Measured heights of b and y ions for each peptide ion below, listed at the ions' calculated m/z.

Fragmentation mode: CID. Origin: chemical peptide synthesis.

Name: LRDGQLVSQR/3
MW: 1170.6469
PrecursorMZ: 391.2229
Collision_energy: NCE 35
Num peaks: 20
175.119 50 y1
195.608 6 y3(2+)
245.143 51 y4(2+)
270.192 2 b2
285.653 18 b5(2+)
301.685 29 y5(2+)
303.178 19 y2
342.195 85 b6(2+)
365.714 7 y6(2+)
385.219 22 b3
435.246 17 b8(2+)
442.241 6 b4
451.738 3 y8(2+)
489.278 100 y4
499.275 5 b9(2+)
529.789 2 y9(2+)
570.299 71 b5
602.362 20 y5
683.383 92 b6
782.452 4 b7

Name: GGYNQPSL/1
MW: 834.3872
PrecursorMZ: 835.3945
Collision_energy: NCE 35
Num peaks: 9
278.114 6 b3
316.187 14 y3
392.156 8 b4
444.245 7 y4
520.215 100 b5
558.288 4 y5
617.268 7 b6
704.300 13 b7
721.352 4 y6

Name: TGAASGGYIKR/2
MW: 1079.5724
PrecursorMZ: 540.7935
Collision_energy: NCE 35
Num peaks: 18
159.076 10 b2
230.114 40 b3
301.151 15 b4
347.206 6 y6(2+)
388.183 8 b5
390.722 25 y7(2+)
416.298 15 y3
426.240 75 y8(2+)
453.738 2 b10(2+)
461.759 73 y9(2+)
490.270 46 y10(2+)
579.361 10 y4
636.383 25 y5
665.289 4 b8
693.404 92 y6
780.436 100 y7
851.473 31 y8
922.510 6 y9

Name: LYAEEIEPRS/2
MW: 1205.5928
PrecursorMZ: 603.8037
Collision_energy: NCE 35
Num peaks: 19
262.151 1 y2
277.155 27 b2
348.192 13 b3
359.204 90 y3
365.690 2 y6(2+)
430.211 2 y7(2+)
465.730 7 y8(2+)
477.234 13 b4
488.246 71 y4
547.262 11 y9(2+)
551.282 18 b9(2+)
606.277 1 b5
719.361 36 b6
730.373 37 y6
848.404 40 b7
859.416 32 y7
930.453 100 y8
945.456 2 b8
1093.516 5 y9

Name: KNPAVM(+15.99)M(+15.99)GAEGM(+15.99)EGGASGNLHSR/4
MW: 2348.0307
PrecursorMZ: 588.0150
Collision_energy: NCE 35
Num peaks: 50
243.145 2 b2
262.151 1 y2
329.173 7 b6(2+)
342.183 1 y6(2+)
385.699 3 y7(2+)
399.210 3 y3
402.691 9 b7(2+)
411.235 7 b4
421.217 2 y8(2+)
430.195 6 y13(3+)
431.202 13 b8(2+)
449.728 5 y9(2+)
466.720 25 b9(2+)
473.209 6 y14(3+)
478.239 22 y10(2+)
496.888 7 y15(3+)
510.303 17 b5
512.294 2 y4
515.895 6 y16(3+)
531.241 22 b10(2+)
542.760 12 y11(2+)
559.752 7 b11(2+)
564.907 17 y17(3+)
613.919 13 y18(3+)
616.278 6 y12(2+)
626.337 2 y5
633.270 7 b12(2+)
644.789 66 y13(2+)
646.942 11 y19(3+)
657.339 7 b6
670.621 2 y20(3+)
683.358 3 y6
696.636 5 b21(3+)
697.791 12 b13(2+)
702.972 14 y21(3+)
709.310 100 y14(2+)
726.302 2 b14(2+)
740.986 5 y22(3+)
744.828 22 y15(2+)
754.813 2 b15(2+)
770.390 2 y7
773.339 33 y16(2+)
790.331 2 b16(2+)
804.374 8 b7
846.857 20 y17(2+)
861.396 3 b8
862.358 1 b18(2+)
920.375 1 y18(2+)
932.433 4 b9
1061.475 2 b10

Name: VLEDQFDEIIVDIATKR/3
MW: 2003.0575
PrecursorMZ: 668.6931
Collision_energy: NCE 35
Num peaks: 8
213.160 3 b2
342.202 1 b3
636.862 3 y11(2+)
710.396 7 y12(2+)
774.425 5 y13(2+)
831.938 20 y14(2+)
896.460 100 y15(2+)
953.002 7 y16(2+)

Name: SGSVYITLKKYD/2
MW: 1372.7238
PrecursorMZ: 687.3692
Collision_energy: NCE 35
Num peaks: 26
232.093 7 b3
297.108 28 y2
331.161 8 b4
384.219 4 y6(2+)
425.203 40 y3
440.761 6 y7(2+)
475.271 3 b9(2+)
494.225 15 b5
522.292 35 y8(2+)
539.319 3 b10(2+)
553.298 39 y4
571.826 44 y9(2+)
607.309 28 b6
615.342 40 y10(2+)
620.850 75 b11(2+)
643.853 17 y11(2+)
666.382 26 y5
708.356 7 b7
767.430 100 y6
821.440 12 b8
880.514 79 y7
949.535 8 b9
1043.577 84 y8
1077.630 55 b10
1142.646 5 y9
1229.678 1 y10

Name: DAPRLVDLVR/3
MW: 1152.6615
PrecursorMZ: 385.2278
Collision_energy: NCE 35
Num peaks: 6
187.071 9 b2
251.653 1 y4(2+)
274.187 2 y2
326.692 4 b6(2+)
484.306 100 y8(2+)
502.298 8 y4

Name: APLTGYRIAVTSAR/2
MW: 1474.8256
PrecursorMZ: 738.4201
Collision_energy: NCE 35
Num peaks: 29
246.156 3 y2
282.181 6 b3
333.188 9 y3
383.229 6 b4
434.236 23 y4
436.753 3 b8(2+)
440.250 6 b5
472.272 3 b9(2+)
518.799 9 y9(2+)
533.304 17 y5
547.309 17 y10(2+)
572.330 6 b11(2+)
597.833 31 y11(2+)
603.314 6 b6
604.341 51 y6
615.846 9 b12(2+)
654.375 14 y12(2+)
702.902 26 y13(2+)
717.425 100 y7
759.415 26 b7
872.499 17 b8
873.526 6 y8
943.536 26 b9
1042.604 49 b10
1093.611 3 y10
1143.652 20 b11
1194.659 6 y11
1230.684 23 b12
1301.721 69 b13

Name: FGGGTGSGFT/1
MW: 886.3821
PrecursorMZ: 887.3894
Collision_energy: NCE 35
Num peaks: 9
420.188 4 b5
468.209 8 y5
564.241 12 b7
569.257 17 y6
621.263 12 b8
626.278 12 y7
683.299 33 y8
740.321 29 y9
768.331 100 b9